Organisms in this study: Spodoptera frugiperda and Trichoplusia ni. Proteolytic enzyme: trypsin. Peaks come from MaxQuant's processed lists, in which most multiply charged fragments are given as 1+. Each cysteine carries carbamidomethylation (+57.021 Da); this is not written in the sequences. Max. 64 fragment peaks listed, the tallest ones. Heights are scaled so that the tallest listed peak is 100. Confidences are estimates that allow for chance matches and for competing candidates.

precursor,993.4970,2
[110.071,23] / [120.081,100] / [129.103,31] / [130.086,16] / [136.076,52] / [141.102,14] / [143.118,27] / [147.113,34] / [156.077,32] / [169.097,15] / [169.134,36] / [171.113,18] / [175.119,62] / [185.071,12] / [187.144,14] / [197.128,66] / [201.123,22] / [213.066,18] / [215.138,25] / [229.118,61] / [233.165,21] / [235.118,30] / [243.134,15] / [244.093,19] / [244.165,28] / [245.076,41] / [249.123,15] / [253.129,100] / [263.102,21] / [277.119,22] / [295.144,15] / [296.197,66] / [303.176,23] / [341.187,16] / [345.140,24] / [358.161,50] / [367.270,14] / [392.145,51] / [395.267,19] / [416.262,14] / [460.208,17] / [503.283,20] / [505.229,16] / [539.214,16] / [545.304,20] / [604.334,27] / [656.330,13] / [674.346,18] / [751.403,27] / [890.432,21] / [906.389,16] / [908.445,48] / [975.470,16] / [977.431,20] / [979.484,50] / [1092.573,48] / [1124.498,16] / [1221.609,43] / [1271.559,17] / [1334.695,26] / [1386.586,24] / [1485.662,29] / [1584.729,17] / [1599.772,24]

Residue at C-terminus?
Lysine, written K.

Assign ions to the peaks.
y1 +K (147.113), y4 +DQI (503.283), y5 +T (604.334), y6 +F (751.403), y9 +NNL (1092.573), y10 +E (1221.609), y11 +I (1334.695), b2 +ID (229.118), b3 +E (358.161), b4 +F (505.229), y1-H2O (129.103), y1-NH3 (130.086), a2 (201.123), int TDQ (345.140), int DEF (392.145), int DEFF (539.214), imm F (120.081)

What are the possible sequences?
IDEFFIENNLFTDQIK (0.99)

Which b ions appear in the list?
b2, b3 and b4.